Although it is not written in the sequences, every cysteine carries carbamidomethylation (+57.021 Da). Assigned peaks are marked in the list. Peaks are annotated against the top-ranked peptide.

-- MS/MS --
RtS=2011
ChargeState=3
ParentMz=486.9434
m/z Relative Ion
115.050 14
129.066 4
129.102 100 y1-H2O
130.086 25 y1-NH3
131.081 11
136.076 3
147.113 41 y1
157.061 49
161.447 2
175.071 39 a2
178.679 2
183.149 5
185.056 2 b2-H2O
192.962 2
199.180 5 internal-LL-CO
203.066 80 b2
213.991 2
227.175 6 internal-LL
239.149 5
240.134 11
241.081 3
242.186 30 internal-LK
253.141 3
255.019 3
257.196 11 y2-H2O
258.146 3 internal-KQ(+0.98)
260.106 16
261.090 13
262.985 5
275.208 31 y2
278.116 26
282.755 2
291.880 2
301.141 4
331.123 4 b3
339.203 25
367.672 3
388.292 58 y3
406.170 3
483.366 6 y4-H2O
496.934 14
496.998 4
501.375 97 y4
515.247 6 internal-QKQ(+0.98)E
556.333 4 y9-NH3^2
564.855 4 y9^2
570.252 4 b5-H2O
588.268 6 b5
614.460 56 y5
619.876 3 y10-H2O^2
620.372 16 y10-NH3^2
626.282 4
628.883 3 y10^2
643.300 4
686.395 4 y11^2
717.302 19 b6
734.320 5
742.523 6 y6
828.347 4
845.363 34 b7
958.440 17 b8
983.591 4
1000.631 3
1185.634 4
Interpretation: SDQKQ(+0.98)EQLLLKK
Confidence: 0.99
Explained intensity: 73% | Bonds covered: 10 of 11 | From protein: Signal transducer and activator of transcription 1-alpha/beta (STAT1, P42224) | Position in protein: 190-201 | Residues the ladder does not order: K4-Q5

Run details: The biological material was derived from Homo sapiens. Proteins were proteolysed with trypsin. Fragmentation | HCD.